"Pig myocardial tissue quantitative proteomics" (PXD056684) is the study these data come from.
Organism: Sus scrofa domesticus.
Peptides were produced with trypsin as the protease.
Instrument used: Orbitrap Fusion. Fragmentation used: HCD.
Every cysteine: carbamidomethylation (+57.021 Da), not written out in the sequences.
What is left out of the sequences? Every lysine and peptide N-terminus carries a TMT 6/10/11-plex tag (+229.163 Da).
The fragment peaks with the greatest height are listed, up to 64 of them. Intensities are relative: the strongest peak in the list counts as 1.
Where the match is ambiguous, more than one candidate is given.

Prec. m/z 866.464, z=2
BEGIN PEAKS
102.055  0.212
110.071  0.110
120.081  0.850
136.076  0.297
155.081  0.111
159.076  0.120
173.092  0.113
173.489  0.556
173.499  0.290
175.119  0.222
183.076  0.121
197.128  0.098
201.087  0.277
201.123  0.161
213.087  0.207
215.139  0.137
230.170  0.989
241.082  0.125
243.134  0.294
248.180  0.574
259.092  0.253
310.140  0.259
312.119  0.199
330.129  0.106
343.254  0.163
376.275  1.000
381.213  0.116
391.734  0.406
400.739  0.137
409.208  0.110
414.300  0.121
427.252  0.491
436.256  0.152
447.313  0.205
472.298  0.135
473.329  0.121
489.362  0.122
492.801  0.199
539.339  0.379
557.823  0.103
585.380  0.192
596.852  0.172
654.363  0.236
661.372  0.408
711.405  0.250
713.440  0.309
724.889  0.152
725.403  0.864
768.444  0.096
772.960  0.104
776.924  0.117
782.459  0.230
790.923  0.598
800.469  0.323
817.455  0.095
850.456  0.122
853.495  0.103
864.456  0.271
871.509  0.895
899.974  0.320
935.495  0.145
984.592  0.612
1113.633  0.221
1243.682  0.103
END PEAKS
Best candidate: LELQSALEEAEASL (99%)
Molecular formula: C72[13C]4H127N16[15N]O28
Calculated monoisotopic mass: 1730.9141 Da
Share of listed intensity explained: 26%
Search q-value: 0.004
Precursor neutral mass: 1730.913 Da
Specificity: one end was not made by the enzyme
Annotation:
102.055,imm E
201.123,y2-H2O
230.170,tag ion
343.254,b1
472.298,b2
585.380,b3
713.440,b4
782.459,b5-H2O
800.469,b5
853.495,b6-H2O
871.509,b6
984.592,b7
1113.633,b8